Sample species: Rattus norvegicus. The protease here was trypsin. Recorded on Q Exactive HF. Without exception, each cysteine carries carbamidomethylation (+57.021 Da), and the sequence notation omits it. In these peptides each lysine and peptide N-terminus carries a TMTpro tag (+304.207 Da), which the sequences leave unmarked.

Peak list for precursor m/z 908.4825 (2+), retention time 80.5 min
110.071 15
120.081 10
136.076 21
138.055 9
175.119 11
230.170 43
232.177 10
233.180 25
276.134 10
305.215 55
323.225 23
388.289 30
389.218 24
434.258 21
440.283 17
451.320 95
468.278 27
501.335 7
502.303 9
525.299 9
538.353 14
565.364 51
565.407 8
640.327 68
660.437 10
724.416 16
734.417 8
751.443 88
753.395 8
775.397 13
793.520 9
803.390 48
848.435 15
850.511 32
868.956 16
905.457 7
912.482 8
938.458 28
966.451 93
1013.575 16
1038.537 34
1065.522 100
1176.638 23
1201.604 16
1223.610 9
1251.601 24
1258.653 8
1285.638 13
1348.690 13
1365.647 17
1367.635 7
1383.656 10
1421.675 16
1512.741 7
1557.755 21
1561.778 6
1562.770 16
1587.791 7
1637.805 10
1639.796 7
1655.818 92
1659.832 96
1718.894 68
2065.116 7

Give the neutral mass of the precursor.
The expression (m/z − 1.00728) × 2 evaluates to 1814.950 Da.

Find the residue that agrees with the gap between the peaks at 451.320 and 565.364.
The match is asparagine (N): gap 114.044, residue mass 114.043.

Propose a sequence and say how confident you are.
YGDYYVWNK, probability 99%

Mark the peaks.
136.08: imm. Y, 305.22: cleaved tag, 440.28: a1, 451.32: y1, 468.28: b1, 525.30: b2, 565.36: y2, 640.33: b3, 734.42: y3-NH3, 751.44: y3, 775.40: a4, 803.39: b4, 850.51: y4, 938.46: a5, 966.45: b5, 1013.58: y5, 1065.52: b6, 1176.64: y6, 1223.61: a7, 1251.60: b7, 1348.69: y8, 1365.65: b8

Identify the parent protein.
Oxysterol-binding protein (Osbpl6, A6HMH4), residues 720 to 728.

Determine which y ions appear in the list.
y1, y2, y3, y4, y5, y6 and y8.

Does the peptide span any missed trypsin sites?
Missed cleavages: none.